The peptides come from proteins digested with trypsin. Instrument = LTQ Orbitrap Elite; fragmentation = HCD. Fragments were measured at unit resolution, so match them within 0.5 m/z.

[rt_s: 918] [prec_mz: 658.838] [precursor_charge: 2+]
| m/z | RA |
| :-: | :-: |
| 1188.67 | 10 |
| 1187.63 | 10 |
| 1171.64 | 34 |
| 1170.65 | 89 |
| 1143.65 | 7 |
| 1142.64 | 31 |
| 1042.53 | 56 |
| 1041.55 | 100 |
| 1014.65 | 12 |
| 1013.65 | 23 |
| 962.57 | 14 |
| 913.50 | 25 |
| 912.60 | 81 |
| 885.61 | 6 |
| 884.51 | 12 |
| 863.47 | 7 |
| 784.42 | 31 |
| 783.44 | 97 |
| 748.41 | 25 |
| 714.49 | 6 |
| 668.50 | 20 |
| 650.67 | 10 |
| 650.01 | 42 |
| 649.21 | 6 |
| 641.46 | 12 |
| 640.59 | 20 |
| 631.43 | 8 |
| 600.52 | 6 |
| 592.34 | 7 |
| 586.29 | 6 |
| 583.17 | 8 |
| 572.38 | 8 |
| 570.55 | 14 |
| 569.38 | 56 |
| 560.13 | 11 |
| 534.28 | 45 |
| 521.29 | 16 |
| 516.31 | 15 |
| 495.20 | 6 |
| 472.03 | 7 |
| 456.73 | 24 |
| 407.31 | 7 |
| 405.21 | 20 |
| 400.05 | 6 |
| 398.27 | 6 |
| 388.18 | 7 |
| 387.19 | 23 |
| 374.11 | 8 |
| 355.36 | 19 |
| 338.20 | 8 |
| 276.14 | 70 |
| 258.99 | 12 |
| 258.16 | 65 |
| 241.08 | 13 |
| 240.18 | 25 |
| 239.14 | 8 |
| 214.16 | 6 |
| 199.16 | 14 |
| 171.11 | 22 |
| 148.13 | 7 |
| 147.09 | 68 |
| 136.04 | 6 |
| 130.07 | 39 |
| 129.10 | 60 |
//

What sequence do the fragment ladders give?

The precursor at m/z 658.838 with charge 2+ has a neutral mass of 1315.661 Da.

The y-ion series, read from the C-terminus, with a start of 19.018 (water plus a proton):
y1 147.09: +128.07 = K/Q
y2 276.14: +129.05 = E
y3 405.21: +129.07 = E
y4 534.28: +129.07 = E
y5 649.21: +114.93 = D
y6 748.41: +99.20 = V
y7 863.47: +115.06 = D
y8 962.57: +99.10 = V
What is left from the last y ion to MH+: 354.10 = residues not identified by this step

b fragments, read from the N-terminus, starting with one proton (1.007):
b2 199.16: +198.15 = perhaps P + T, or V + V (order unknown)
b3 355.36: +156.20 = R
b5 569.38: +214.02 = perhaps D + V, or L/I + T (order unknown)
b6 668.50: +99.12 = V
b7 783.44: +114.94 = D
b8 912.60: +129.16 = E
b9 1041.55: +128.95 = E
b10 1170.65: +129.10 = E
Last b ion to MH+ minus water: 128.01 = K/Q

From these steps alone: (198.15 Da)RVDVDEEE(K/Q).

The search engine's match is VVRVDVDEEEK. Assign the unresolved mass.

The gap of 198.15 is VV, calculated 198.137.
Whole peptide: calculated 1315.662 Da, measured 1315.661.

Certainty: firm
Peak annotations:
1041.55,b9
783.44,b7
1170.65,b10
912.60,b8
276.14,y2
147.09,y1
258.16,y2-H2O
129.10,y1-H2O
569.38,b5
1042.53,b9+i
534.28,y4
650.01,prec-H2O^2
1171.64,b10+i
784.42,b7+i
748.41,y6
913.50,b8+i
387.19,y3-H2O
171.11,a2
668.50,b6
405.21,y3
355.36,b3
521.29,b9^2
516.31,y4-H2O
199.16,b2
570.55,b5+i
962.57,y8
884.51,a8
560.13,y9^2
338.20,b3-NH3
863.47,y7
649.21,y5
600.52,y10-H2O^2